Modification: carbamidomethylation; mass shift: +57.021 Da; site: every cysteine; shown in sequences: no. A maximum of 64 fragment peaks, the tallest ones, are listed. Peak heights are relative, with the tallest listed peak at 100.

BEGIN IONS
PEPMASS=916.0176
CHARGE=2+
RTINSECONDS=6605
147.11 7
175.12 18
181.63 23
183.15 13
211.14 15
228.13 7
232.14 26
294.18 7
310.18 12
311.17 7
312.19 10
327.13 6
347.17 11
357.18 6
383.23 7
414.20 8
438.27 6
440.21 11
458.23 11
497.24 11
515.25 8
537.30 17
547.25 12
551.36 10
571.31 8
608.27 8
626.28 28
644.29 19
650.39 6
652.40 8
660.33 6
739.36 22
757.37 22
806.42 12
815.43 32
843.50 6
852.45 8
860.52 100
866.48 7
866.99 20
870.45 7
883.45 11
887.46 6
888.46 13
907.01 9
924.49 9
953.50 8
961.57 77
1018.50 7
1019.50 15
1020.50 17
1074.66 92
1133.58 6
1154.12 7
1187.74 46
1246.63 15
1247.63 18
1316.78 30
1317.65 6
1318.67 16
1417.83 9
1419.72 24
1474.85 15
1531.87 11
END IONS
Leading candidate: ADLGGTEILTPLLNIYK
Confidence: very high
Other contenders: none
Precursor mass error: +3.7 ppm; Matched intensity: 62%; Bonds covered: 12 of 16; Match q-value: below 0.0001
Peak labels: 147.11 y1 | 183.15 internal PL-CO | 211.14 internal PL | 228.13 internal LN | 294.18 internal LTP-H2O | 310.18 y2 | 312.19 internal LTP | 357.18 b4 | 414.20 b5 | 438.27 internal PLLN | 497.24 b6-H2O | 515.25 b6 | 537.30 y4 | 551.36 internal PLLNI | 626.28 b7-H2O | 644.29 b7 | 650.39 y5 | 739.36 b8-H2O | 757.37 b8 | 843.50 y7-NH3 | 852.45 b9-H2O | 860.52 y7 | 870.45 b9 | 907.01 precursor-H2O(2+) | 953.50 b10-H2O | 961.57 y8 | 1074.66 y9 | 1187.74 y10 | 1316.78 y11 | 1417.83 y12 | 1474.85 y13 | 1531.87 y14

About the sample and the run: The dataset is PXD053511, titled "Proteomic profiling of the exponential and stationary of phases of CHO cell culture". The sample was obtained from Cricetulus griseus. Sample details: strain: CHO-K1GS (non-antibody producing); material: cell pellet; medium: CD FortiCHO with 4 mM L-glutamine; treatment: cycloheximide before harvest; dose: 100 µg/ml for 5 min; time: 96 h (exponential phase). Digested with trypsin. The fragmentation method was HCD, and the measurements were made on Orbitrap Eclipse.